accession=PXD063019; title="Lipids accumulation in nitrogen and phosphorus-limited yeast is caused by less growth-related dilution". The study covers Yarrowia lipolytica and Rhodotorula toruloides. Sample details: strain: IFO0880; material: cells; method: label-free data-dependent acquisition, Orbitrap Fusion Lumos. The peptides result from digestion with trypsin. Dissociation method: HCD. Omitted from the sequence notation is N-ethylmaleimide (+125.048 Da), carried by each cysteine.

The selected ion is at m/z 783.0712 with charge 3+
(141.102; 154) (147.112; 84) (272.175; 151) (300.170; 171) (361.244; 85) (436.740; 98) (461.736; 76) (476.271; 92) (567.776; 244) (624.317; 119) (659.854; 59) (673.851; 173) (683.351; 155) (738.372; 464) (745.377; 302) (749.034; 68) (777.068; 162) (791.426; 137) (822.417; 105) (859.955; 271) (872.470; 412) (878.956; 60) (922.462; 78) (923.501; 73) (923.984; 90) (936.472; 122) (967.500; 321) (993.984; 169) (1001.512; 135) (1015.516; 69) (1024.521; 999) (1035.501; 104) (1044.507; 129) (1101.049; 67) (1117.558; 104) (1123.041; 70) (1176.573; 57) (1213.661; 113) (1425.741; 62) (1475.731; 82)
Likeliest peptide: LWNSQHRPDLVEPALDDTLK (almost certain, 99%)
Formula: C104H163N29O33
Calculated monoisotopic mass: 2346.1968 Da
Intensity explained: 93%
Neutral mass: 2346.192 Da
Peak identities:
y1: 147.112
a2: 272.175
b2: 300.170
y3: 361.244
y8(2+): 436.740
b7(2+): 461.736
y4: 476.271
b9(2+): 567.776
b10(2+): 624.317
b11(2+): 673.851
y18(3+): 683.351
b12(2+): 738.372
y19(3+): 745.377
precursor-18(3+): 777.068
y14(2+): 791.426
b14(2+): 822.417
y15(2+): 859.955
y8: 872.470
b15(2+): 878.956
b7: 922.462
y16(2+): 923.984
b16(2+): 936.472
y17(2+): 967.500
b17(2+): 993.984
y9: 1001.512
y18-18(2+): 1015.516
y18(2+): 1024.521
b18-18(2+): 1035.501
b18(2+): 1044.507
b19(2+): 1101.049
y19(2+): 1117.558
y11: 1213.661
y13: 1425.741
b12: 1475.731